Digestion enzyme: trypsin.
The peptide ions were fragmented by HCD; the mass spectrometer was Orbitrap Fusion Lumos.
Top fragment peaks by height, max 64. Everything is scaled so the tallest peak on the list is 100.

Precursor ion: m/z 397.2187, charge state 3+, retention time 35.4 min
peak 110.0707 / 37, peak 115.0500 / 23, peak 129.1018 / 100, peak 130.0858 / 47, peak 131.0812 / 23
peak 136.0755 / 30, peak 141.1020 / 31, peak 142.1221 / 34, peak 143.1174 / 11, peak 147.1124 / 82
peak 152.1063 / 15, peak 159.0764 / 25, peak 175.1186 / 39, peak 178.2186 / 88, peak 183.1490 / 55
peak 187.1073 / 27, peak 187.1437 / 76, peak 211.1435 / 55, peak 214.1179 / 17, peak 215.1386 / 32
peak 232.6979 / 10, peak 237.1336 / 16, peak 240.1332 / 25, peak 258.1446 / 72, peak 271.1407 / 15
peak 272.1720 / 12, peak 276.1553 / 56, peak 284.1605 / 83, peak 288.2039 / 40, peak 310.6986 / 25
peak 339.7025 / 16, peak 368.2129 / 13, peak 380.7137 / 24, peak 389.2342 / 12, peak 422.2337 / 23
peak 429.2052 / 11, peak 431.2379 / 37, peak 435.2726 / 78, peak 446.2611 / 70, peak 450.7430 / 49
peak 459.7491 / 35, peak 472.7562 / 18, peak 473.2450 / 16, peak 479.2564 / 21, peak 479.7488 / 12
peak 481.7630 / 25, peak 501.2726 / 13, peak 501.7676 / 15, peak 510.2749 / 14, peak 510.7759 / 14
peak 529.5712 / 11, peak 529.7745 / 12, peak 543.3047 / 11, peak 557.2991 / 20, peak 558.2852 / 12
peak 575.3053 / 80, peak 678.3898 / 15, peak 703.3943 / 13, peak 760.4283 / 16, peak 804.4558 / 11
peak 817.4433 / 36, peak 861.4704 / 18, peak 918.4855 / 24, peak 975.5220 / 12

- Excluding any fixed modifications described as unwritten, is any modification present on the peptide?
  Yes. The peptide carries the following: a diglycine remnant of ubiquitin on K5.

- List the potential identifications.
  ITGTK(+114.04)EGIEK
Confidence: firm, 99%
Other candidates: none

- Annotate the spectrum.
  147.11 is y1 | 276.16 is y2 | 389.23 is y3 | 446.26 is y4 | 575.31 is y5 | 817.44 is y6 | 918.49 is y7 | 459.75 is y7 2+ | 975.52 is y8 | 215.14 is b2 | 129.10 is y1-H2O | 130.09 is y1-NH3 | 258.14 is y2-H2O | 557.30 is y5-H2O | 558.29 is y5-NH3 | 450.74 is y7-H2O 2+ | 479.26 is y8-H2O 2+ | 479.75 is y8-NH3 2+ | 529.77 is y9-H2O 2+ | 187.14 is a2

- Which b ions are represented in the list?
  b2.

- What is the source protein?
  Vigilin (HDLBP, Q00341), residues 198 to 207.

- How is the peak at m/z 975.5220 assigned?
  Ion: y8. m/z: 975.5220. Corresponds to the last 8 residues (GTKEGIEK), charge 1+.